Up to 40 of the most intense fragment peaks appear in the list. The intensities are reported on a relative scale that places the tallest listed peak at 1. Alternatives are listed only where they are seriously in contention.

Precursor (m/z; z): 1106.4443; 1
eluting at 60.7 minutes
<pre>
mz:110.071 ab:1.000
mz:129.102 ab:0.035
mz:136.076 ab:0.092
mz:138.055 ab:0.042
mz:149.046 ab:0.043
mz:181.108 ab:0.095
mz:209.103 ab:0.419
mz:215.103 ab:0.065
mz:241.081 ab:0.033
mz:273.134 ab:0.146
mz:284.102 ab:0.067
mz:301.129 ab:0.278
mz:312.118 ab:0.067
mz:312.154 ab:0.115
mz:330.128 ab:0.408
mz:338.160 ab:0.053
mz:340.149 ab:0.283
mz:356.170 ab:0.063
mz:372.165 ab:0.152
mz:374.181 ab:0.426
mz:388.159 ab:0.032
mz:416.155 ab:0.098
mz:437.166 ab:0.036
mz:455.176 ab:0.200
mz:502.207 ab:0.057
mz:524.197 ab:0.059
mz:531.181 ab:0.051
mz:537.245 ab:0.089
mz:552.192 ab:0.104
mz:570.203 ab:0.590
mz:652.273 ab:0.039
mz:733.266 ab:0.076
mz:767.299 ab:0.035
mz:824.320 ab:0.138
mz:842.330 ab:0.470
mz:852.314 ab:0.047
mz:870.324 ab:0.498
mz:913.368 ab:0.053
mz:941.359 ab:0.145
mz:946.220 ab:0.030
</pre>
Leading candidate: [Gln->pyro-Glu]-QEVDDYHAF
Reliability: near certain, 99%
Modified residues: cyclisation to pyroglutamate on the N-terminus
Theoretical neutral mass: 1105.4353 Da
Mass error: +1.6 ppm
Share of listed intensity explained: 91%
Cleavages seen: 7 of 8
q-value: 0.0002
Source protein: UDP-glucose:glycoprotein glucosyltransferase 1 (UGGT1, Q9NYU2)
Species: Homo sapiens
Measured neutral mass: 1105.437 Da
Interpreted peaks: 110.071: immonium H | 136.076: immonium Y | 181.108: internal-HA-CO | 209.103: internal-HA | 215.103: internal-VD | 241.081: b2 | 273.134: internal-YH-CO | 301.129: internal-YH | 312.154: a3 | 330.128: internal-VDD | 340.149: b3 | 356.170: y3-H2O | 372.165: internal-YHA | 374.181: y3 | 416.155: internal-DYH | 437.166: b4-H2O | 455.176: b4 | 531.181: internal-DDYH | 537.245: y4 | 552.192: b5-H2O | 570.203: b5 | 652.273: y5 | 733.266: b6 | 767.299: y6 | 842.330: a7 | 852.314: b7-H2O | 870.324: b7 | 913.368: a8 | 941.359: b8

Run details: The sample originates from Homo sapiens. Sample conditions: strain: C8166; material: T cell line cells; treatment: uninfected; extract: HLA class I-bound peptides (W6/32 immunoprecipitation). No protease digestion was performed before the peptides were measured. Which instrument? Orbitrap Fusion Lumos.